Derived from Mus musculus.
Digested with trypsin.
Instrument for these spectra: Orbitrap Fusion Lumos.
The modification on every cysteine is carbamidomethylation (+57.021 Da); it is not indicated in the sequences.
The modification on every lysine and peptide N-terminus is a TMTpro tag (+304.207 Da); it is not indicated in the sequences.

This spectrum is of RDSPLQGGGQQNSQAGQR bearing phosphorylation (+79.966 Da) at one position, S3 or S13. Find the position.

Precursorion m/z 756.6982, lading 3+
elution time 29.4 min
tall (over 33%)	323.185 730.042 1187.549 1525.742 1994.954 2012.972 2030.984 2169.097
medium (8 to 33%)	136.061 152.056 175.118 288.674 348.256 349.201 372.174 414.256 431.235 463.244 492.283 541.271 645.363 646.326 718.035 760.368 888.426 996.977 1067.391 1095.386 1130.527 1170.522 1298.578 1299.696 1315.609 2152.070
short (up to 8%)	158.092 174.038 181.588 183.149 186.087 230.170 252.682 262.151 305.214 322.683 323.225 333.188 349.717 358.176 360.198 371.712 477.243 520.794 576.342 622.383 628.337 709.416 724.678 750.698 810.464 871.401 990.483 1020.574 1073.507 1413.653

Evidence: y7 at 760.368, y12 at 1187.549 and y13 at 1315.609. Fits S3. Does not fit S13. The residue carrying it is S3: RDS[Phospho]PLQGGGQQNSQAGQR.

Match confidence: 99%
Annotation: 158.092 -> y1-NH3, 175.118 -> y1, 288.674 -> b2^2, 305.214 -> whole tag, 323.185 -> b3-H3PO4^2, 360.198 -> y3, 371.712 -> b4-H3PO4^2, 372.174 -> b3^2, 431.235 -> y4, 477.243 -> b5^2, 492.283 -> b6-H3PO4^2, 520.794 -> b7-H3PO4^2, 541.271 -> b6^2, 576.342 -> b2, 645.363 -> b3-H3PO4, 646.326 -> y6, 750.698 -> precursor-H2O^3, 760.368 -> y7, 871.401 -> y8-NH3, 888.426 -> y8, 1073.507 -> y10, 1130.527 -> y11, 1170.522 -> y12-NH3, 1187.549 -> y12, 1298.578 -> y13-NH3, 1315.609 -> y13, 1525.742 -> y15